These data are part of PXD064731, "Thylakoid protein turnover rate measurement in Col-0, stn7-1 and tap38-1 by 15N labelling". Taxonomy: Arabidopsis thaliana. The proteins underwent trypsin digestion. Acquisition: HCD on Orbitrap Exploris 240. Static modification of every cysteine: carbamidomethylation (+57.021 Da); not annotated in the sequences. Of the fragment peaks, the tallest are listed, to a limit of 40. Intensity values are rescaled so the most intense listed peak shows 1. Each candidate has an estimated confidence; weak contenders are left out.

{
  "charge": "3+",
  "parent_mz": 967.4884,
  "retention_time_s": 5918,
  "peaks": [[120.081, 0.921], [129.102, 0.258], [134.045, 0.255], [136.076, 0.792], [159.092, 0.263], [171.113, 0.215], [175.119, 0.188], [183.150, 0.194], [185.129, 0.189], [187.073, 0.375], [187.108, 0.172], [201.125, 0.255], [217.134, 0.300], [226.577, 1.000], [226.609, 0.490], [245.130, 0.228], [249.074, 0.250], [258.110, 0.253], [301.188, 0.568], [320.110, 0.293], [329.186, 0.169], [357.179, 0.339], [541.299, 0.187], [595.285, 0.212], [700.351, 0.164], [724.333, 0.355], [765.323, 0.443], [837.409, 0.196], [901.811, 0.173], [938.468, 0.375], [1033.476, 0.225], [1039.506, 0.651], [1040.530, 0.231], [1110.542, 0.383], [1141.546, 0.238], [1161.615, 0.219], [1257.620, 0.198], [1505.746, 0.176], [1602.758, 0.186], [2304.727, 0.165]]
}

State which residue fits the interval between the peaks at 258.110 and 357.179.
The peaks are 99.069 apart, matching valine (V) with residue mass 99.068.

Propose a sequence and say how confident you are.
{"AADVALGWSVALGSPFTFATTLEQEYR": 0.99}

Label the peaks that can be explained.
120.081,imm. F
136.076,imm. Y
159.092,imm. W
171.113,int(VA)
175.119,y1
185.129,int(AL)
187.073,int(AD)
187.108,int(SV)
217.134,int(PF-CO)
245.130,int(PF)
258.110,b3
329.186,a4
357.179,b4
541.299,b6
595.285,y4
724.333,y5
837.409,y6
938.468,y7
1039.506,y8
1110.542,y9
1257.620,y10
1505.746,y12
1602.758,y13

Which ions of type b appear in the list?
b3, b4 and b6.

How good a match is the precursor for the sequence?
The m/z calculates to 967.4870, so the error is +1.4 ppm.

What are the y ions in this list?
y1, y4, y5, y6, y7, y8, y9, y10, y12 and y13.